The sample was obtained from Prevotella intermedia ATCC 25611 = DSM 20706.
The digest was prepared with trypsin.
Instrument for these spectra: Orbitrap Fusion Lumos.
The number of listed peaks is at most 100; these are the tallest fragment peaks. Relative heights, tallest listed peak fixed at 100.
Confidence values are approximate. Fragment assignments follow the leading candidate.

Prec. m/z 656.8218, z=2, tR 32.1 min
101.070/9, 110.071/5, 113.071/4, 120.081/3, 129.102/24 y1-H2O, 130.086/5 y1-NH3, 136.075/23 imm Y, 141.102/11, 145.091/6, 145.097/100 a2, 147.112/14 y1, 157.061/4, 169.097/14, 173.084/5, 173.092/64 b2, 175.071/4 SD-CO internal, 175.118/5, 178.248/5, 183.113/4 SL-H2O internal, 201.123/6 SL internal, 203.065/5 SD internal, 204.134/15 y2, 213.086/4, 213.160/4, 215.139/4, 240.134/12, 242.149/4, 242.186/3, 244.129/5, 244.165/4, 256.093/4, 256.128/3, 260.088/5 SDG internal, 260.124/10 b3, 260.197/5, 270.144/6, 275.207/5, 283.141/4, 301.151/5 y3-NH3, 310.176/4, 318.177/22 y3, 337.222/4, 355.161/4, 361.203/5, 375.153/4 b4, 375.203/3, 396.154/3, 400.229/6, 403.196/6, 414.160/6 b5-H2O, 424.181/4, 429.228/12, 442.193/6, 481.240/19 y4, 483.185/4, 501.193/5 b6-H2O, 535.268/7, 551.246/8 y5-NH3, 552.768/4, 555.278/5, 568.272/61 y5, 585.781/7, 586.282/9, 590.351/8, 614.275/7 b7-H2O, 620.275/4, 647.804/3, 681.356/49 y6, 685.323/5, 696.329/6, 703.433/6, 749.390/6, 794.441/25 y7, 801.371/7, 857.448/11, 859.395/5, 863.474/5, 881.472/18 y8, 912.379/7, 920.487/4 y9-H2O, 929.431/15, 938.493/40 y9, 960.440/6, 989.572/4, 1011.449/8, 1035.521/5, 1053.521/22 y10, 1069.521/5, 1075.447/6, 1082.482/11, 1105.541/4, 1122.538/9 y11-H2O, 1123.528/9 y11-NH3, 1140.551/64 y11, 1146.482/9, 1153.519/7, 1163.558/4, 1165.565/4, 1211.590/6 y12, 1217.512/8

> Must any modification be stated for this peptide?
Negative.

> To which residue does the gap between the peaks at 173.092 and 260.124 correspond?
They sit 87.032 apart, and that matches serine (S) (residue mass 87.032).

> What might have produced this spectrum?
TASDGSLLSYNGK - 99%